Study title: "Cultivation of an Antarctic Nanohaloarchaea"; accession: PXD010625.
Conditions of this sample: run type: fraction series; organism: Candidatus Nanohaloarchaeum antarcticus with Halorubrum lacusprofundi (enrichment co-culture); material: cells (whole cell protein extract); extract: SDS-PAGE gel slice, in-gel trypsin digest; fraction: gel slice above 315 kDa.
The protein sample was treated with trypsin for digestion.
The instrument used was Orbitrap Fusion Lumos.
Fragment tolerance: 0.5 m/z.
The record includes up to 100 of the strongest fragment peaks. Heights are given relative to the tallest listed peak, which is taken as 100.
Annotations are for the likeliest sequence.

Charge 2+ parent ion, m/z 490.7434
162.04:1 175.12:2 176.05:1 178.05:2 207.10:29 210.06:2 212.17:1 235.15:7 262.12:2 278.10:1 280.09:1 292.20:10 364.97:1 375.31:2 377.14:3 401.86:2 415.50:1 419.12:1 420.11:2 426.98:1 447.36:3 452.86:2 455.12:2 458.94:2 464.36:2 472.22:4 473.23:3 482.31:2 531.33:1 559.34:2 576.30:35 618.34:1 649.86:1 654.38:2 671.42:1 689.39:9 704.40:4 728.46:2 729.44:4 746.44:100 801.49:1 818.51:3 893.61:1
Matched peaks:
| m/z | ion |
|---|---|
| 175.12 | y1 |
| 576.30 | y5 |
| 689.39 | y6 |
| 746.44 | y7 |
| 447.36 | y8++ |
| 235.15 | b2 |
| 292.20 | b3 |
| 472.22 | y4-NH3 |
| 729.44 | y7-NH3 |
| 207.10 | a2 |
| 464.36 | a5 |
Best candidate: SFGLSNAER (0.99)
PTMs: none | Elemental formula: C41H65N13O15 | Matched intensity: 79% | Measured neutral mass: 979.472 Da | Residues whose order the peaks leave open: S5-E8